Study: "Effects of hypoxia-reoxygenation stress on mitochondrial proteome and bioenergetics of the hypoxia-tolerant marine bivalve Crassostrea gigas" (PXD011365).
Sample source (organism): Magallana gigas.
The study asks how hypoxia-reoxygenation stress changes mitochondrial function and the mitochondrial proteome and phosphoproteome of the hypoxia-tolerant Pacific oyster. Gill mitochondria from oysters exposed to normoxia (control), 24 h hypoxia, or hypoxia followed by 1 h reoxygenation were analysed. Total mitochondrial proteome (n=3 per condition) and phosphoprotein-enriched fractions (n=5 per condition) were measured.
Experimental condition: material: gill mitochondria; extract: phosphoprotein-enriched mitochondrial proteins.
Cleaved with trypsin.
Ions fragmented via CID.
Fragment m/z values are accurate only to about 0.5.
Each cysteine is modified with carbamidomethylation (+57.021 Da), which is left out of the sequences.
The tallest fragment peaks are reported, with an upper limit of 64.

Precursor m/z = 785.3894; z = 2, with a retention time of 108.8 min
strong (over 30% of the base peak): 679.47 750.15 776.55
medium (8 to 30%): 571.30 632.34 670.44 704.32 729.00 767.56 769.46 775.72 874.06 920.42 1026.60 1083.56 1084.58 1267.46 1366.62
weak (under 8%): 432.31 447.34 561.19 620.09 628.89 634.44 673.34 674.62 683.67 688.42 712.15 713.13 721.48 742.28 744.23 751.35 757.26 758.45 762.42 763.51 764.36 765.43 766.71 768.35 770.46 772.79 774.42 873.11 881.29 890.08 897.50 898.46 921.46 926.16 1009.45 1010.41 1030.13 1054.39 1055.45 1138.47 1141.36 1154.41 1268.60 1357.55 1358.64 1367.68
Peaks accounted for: 432.31 y4; 561.19 y5; 632.34 y6; 769.46 y7; 897.50 y8; 1026.60 y9; 571.30 y10^2; 1357.55 y12; 679.47 y12^2; 729.00 y13^2; 673.34 b6; 1138.47 b10; 1267.46 b11; 1366.62 b12; 670.44 y12-18^2; 920.42 b8-18; 776.55 precursor-18^2; 770.46 y7+i; 1268.60 b11+i; 1358.64 y12+i; 1367.68 b12+i
Top hit: LVTDDEKHAEEVGK 0.99
Modified residues: none
Formula: C66H108N18O26
Calculated mass: 1568.7682 Da
Mass error: -2.5 ppm
Share of listed intensity explained: 44%
Backbone bonds with an ion: 11 of 13
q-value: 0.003